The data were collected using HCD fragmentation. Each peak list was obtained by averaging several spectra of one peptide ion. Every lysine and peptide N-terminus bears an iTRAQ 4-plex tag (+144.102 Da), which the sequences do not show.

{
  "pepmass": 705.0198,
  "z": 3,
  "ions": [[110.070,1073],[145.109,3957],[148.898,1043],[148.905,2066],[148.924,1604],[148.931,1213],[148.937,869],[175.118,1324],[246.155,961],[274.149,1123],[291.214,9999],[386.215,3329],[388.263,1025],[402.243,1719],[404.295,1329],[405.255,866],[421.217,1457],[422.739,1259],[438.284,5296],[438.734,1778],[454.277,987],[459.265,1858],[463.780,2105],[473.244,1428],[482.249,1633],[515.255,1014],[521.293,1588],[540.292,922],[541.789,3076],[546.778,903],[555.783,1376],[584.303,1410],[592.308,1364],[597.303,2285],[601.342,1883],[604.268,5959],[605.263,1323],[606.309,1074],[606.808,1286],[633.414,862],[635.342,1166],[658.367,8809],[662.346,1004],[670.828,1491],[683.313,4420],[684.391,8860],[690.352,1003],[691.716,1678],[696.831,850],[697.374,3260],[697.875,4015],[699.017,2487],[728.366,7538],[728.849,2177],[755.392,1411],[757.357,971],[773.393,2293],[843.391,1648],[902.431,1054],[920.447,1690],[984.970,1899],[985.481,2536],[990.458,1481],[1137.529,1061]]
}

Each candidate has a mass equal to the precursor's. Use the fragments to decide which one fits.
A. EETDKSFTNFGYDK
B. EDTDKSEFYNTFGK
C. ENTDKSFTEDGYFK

C, ENTDKSFTEDGYFK. Tally of matched b and y ions: 5 for A, 4 for B and 15 for C.

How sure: confident, 99%
Assigned peaks: 291.21: y1; 438.28: y2; 601.34: y3; 658.37: y4; 773.39: y5; 902.43: y6; 755.39: y10++; 920.45: y13++; 274.15: b1; 604.27: b4; 438.73: b5++; 482.25: b6++; 555.78: b7++; 606.31: b8++; 670.83: b9++; 985.48: y7-H2O; 473.24: b6-H2O++; 546.78: b7-H2O++; 597.30: b8-H2O++; 246.16: a1; 699.02: prec-H2O+++; 145.11: intact tag; 605.26: b4 13C; 606.81: b8++ 13C